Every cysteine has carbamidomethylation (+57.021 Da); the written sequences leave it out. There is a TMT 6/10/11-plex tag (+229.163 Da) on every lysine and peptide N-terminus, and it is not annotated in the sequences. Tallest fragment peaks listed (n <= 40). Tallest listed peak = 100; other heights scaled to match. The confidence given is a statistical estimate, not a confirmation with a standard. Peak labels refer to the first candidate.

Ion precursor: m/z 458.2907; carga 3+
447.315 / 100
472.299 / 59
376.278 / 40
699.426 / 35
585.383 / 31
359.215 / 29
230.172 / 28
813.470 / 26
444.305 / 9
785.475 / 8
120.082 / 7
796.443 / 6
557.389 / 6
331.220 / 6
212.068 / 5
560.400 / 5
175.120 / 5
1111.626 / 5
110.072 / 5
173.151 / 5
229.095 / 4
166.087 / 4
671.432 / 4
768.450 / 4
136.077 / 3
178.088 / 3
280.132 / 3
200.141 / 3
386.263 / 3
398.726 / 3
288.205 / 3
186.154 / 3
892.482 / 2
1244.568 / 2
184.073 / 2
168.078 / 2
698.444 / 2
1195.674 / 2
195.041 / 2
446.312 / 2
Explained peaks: y1 376.28 | y2 447.32 | y3 560.40 | b1 359.22 | b2 472.30 | b3 585.38 | b4 699.43 | b5 813.47 | b5-NH3 796.44 | a1 331.22 | a2 444.31 | a3 557.39 | a4 671.43 | a5 785.48 | internal NN 229.10 | tag ion 230.17
Rank 1: ELINNIAK, 0.99
Modifications: only the fixed ones; Calculated mass: 1371.8491 Da; Matched intensity: 83%; Backbone bonds with an ion: 7 of 7; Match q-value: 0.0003; Protein: ATP synthase subunit beta (atpD, Q0K5M7); Species: Cupriavidus necator; Precursor neutral mass: 1371.850 Da

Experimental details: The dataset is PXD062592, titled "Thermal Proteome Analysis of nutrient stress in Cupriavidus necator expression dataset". The sample was obtained from Cupriavidus necator H16. Recorded for this sample: strain: H16; material: cells. The proteins underwent trypsin digestion. Instrument: Q Exactive. Note that fragments of known charge are reported as if singly charged.